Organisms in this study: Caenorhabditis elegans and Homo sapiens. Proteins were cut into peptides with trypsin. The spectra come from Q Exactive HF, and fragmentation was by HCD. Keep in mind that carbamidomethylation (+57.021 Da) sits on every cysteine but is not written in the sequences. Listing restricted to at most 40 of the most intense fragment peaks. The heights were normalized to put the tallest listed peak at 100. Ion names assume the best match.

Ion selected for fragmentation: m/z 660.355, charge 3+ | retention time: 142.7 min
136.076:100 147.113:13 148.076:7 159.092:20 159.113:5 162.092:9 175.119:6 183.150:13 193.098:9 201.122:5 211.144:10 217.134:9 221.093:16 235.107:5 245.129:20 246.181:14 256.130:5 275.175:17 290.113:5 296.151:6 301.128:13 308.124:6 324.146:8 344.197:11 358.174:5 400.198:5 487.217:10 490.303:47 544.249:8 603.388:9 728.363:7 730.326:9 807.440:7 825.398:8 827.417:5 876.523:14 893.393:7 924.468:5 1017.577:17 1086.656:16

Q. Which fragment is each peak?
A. 147.11 (y1 +K) | 246.18 (y2 +V) | 490.30 (y4 +PF) | 603.39 (y5 +L) | 876.52 (y8 +SSV) | 1086.66 (y10 +PL) | 221.09 (b2 +YG) | 308.12 (b3 +S) | 893.39 (b7) | 290.11 (b3-18) | 193.10 (a2) | 183.15 (int PL-28) | 201.12 (int LS) | 211.14 (int PL) | 217.13 (int PF-28) | 245.13 (int PF) | 296.15 (int HW-28) | 301.13 (int YH) | 324.15 (int HW) | 344.20 (int PFV) | 400.20 (int VYH) | 136.08 (immonium Y) | 159.09 (immonium W)

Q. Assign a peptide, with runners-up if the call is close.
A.
#1 YGSVYHWPLSSVLPFVK	confident, 99%

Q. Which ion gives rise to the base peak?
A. That's immonium Y at m/z 136.076, in other words the immonium ion of tyrosine.

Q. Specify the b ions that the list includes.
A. b2, b3 and b7.

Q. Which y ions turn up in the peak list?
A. y1, y2, y4, y5, y8 and y10.

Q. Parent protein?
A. Metaxin-2 homolog (mtx-2, P34599, Caenorhabditis elegans), residues 149 to 165.